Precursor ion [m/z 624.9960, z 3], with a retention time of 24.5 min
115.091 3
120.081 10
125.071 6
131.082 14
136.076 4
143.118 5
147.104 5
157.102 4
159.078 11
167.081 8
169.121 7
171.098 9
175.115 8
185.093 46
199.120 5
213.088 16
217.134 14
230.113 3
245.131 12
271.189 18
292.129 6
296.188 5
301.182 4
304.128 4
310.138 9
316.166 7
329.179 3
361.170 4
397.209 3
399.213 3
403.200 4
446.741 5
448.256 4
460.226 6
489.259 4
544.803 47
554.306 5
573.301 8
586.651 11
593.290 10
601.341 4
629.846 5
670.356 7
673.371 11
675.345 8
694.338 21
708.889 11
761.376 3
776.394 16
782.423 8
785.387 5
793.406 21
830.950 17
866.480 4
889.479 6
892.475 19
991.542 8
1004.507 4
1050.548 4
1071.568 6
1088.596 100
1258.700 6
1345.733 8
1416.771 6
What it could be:
- DPPFASGLPVVVTH[+57.0215]SHR 80%
- DPPFASGLPVVVTHSH[+57.0215]R 10%
From protein: Pappalysin-2 (PAPPA2, Q9BXP8); Protein positions: 1058-1074; Neutral mass: 1871.966 Da
Fragment ions for the leading candidate: 1088.596 y9, 544.803 y9²⁺, 185.093 a2, 694.338 y5, 793.406 y6, 892.475 y7, 830.950 y15²⁺, 213.088 b2, 217.134 internal PF-CO, 131.082 internal AS-CO, 245.131 internal PF, 708.889 y13²⁺, 159.078 internal AS, 586.651 y16³⁺, 673.371 y12²⁺, 593.290 y4, 120.081 Imm-F, 310.138 b3, 1345.733 y12, 573.301 internal PFASGL, 991.542 y8, 782.423 y14²⁺, 316.166 internal PFA, 1258.700 y11, 292.129 b3-H2O, 1071.568 y9-NH3, 1416.771 y13, 446.741 y7²⁺, 554.306 y15³⁺, 785.387 b8, 601.341 y10²⁺, 403.200 internal PFAS, 399.213 y3, 329.179 internal ASGL, 397.209 y6²⁺

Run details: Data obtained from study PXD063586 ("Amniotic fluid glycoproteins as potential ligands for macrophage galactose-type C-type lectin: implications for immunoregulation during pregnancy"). Species of origin: Homo sapiens. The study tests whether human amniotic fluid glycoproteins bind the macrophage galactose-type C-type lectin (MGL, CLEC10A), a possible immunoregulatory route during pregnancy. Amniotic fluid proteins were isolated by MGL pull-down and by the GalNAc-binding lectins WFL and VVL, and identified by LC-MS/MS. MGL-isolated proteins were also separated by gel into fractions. Conditions of this sample: material: amniotic fluid. The protease used was trypsin. Spectrometer: Orbitrap Exploris 480.